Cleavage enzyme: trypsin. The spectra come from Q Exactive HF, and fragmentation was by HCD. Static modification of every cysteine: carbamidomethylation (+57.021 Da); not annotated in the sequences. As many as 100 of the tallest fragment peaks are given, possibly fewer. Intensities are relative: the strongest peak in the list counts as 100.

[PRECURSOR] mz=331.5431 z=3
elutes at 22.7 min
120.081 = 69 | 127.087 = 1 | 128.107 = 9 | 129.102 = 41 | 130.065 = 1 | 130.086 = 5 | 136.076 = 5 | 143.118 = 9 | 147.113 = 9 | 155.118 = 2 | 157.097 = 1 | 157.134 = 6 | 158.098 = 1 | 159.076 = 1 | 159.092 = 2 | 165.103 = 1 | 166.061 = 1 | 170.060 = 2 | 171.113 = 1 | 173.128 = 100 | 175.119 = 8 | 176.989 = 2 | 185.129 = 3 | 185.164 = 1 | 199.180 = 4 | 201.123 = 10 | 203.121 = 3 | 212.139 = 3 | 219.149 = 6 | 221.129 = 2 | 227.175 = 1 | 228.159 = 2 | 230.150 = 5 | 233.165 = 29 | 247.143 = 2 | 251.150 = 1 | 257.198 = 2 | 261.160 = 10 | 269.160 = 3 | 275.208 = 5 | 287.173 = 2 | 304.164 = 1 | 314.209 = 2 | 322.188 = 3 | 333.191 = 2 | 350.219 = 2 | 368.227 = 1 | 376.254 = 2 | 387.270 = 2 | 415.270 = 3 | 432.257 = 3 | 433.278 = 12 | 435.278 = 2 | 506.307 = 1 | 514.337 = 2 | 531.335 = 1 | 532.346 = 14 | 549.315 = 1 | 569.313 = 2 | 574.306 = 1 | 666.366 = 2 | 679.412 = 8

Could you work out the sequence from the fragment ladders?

For the precursor at m/z 331.5431 in charge state 3+, the neutral mass is 991.607 Da.

Start at 19.018 (water plus a proton) and follow the y series from the C-terminus:
y1 147.113: +128.095 = K
y2 275.208: +128.095 = K
y3 376.254: +101.046 = T
y4 433.278: +57.024 = G
y5 532.346: +99.068 = V
y6 679.412: +147.066 = F
MH+ - last y ion: 313.20 = a stretch that the mass alone does not identify

The b ladder begins at 1.007 (a proton) and is read from the N-terminus:
b2 201.123: +200.116 = possibly L/I + S, or T + V
b3 314.209: +113.086 = L/I

Result: [200.116]LFVGTKK, incomplete where a mass is shown. L is written for L/I.

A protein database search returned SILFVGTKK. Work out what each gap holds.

SI accounts for the 200.116 gap (calc. 200.116).
Whole peptide: calculated 991.607 Da, measured 991.607.

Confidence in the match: near certain
What each peak is:
173.128 a2
120.081 imm(F)
129.102 y1-H2O
233.165 int LF-CO
532.346 y5
433.278 y4
261.160 int LF
201.123 b2
147.113 y1
679.412 y6
219.149 int FV-CO
230.150 int TK
275.208 y2
130.086 y1-NH3
199.180 int IL-CO
212.139 int TK-H2O
415.270 y4-H2O
269.160 int GTK-H2O
287.173 int GTK
247.143 int FV
314.209 b3
514.337 y5-H2O
257.198 y2-H2O
376.254 y3
159.076 int GT
227.175 int IL
157.097 int VG
304.164 int FVG